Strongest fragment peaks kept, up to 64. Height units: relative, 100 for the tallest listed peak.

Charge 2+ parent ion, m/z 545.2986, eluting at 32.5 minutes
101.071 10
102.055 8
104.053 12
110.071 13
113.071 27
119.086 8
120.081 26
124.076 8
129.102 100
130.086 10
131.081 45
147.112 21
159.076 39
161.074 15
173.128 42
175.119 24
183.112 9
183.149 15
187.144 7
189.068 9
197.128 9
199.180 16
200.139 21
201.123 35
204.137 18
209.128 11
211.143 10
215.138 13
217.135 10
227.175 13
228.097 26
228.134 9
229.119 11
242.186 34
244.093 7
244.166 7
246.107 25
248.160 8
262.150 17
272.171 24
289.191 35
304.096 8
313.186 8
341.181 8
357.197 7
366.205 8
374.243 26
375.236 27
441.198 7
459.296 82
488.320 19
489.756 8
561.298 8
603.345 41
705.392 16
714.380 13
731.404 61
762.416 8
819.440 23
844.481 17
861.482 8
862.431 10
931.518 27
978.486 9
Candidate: SASLQDIISR
How sure: 99%
Chemical formula: C45H80N14O17 | Mass error: +0.1 ppm | Bonds covered: 8 of 9 | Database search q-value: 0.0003 | Measured neutral mass: 1088.583 Da | Order taken from the database: S1-A2
What each peak is: {"imm(Q)": 101.071, "a2": 131.081, "b2": 159.076, "y1": 175.119, "b3-H2O": 228.097, "b3": 246.107, "y2": 262.150, "b4-H2O": 341.181, "y6-H2O(2+)": 357.197, "y6(2+)": 366.205, "y3": 375.236, "y4": 488.320, "y5": 603.345, "y6-NH3": 714.380, "y6": 731.404, "y7": 844.481, "y8": 931.518}

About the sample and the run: Origin (species): Arabidopsis thaliana. Conditions of this sample: material: anthers; time: flower stage 12-15; genotype: wild type; extract: anti-FLAG immunoprecipitation. For digestion, trypsin was used. The fragmentation method was HCD, and the measurements were made on LTQ.